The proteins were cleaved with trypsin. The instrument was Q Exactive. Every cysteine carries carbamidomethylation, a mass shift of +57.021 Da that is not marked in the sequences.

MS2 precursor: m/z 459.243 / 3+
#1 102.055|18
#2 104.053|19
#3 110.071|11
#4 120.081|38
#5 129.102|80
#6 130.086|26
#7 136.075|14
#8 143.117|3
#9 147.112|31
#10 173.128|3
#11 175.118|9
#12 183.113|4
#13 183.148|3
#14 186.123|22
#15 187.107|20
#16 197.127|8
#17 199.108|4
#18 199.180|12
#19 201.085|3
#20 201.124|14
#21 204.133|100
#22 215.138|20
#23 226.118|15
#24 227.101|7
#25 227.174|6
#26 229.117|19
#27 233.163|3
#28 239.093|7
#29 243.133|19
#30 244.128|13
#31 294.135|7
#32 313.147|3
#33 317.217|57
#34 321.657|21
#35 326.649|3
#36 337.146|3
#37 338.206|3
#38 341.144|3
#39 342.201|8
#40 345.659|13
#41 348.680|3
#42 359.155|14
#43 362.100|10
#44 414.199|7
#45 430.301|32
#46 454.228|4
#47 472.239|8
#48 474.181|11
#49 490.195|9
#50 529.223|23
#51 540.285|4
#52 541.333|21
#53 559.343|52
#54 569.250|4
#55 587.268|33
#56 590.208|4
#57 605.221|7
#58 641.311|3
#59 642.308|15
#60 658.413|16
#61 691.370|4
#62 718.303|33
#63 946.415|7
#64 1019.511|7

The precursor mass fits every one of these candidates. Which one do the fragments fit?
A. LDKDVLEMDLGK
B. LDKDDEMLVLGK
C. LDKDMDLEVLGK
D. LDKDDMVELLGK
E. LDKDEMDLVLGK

(D)
Matched fragment ions of the b and y series: 6 for A, 8 for B, 8 for C, 13 for D and 6 for E.

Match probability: 99%
Peak identities: y1 = 147.112; y2 = 204.133; y3 = 317.217; y4 = 430.301; y5 = 559.343; y6 = 658.413; y9 = 1019.511; b2 = 229.117; b4 = 472.239; b5 = 587.268; b5++ = 294.135; b6 = 718.303; b8 = 946.415; y1-H2O = 129.102; y1-NH3 = 130.086; y2-H2O = 186.123; y2-NH3 = 187.107; y5-H2O = 541.333; b4-H2O = 454.228; b5-H2O = 569.250; a2 = 201.124; internal LL-CO = 199.180; internal EL-CO = 215.138; internal LL = 227.174; internal EL = 243.133; internal DK = 244.128; internal VEL = 342.201; internal DKD = 359.155; internal DDM = 362.100; internal DKDD = 474.181; internal KDDM = 490.195; Imm-E = 102.055; Imm-M = 104.053